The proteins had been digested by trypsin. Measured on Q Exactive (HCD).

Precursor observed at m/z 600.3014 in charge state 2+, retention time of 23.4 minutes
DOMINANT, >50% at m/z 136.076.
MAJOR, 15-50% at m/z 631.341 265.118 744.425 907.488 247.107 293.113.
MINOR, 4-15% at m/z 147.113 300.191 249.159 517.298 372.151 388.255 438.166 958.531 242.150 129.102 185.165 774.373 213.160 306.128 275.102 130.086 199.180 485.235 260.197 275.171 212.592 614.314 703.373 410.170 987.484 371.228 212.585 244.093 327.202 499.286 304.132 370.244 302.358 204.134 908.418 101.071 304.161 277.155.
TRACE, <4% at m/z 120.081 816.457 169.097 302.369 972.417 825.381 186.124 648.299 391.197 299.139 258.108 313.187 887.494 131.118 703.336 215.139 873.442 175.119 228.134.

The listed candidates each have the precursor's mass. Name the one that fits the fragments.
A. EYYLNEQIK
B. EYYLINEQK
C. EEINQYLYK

(A)
Matched ions (b and y): 8 for A, 6 for B and 1 for C.

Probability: 0.99
Peak annotations: 101.071 is imm Q, 129.102 is y1-H2O+, 130.086 is y1-NH3+, 136.076 is imm Y, 147.113 is y1+, 228.134 is internal LN, 242.150 is internal QI, 244.093 is internal NE, 249.159 is internal YL-CO, 258.108 is internal EQ, 260.197 is y2+, 265.118 is a2+, 275.102 is b2-H2O+, 277.155 is internal YL, 293.113 is b2+, 370.244 is y3-H2O+, 371.228 is y3-NH3+, 372.151 is internal NEQ, 388.255 is y3+, 391.197 is internal YLN, 438.166 is b3-H2O+, 485.235 is internal LNEQ, 499.286 is y4-H2O+, 517.298 is y4+, 614.314 is y5-NH3+, 631.341 is y5+, 744.425 is y6+, 907.488 is y7+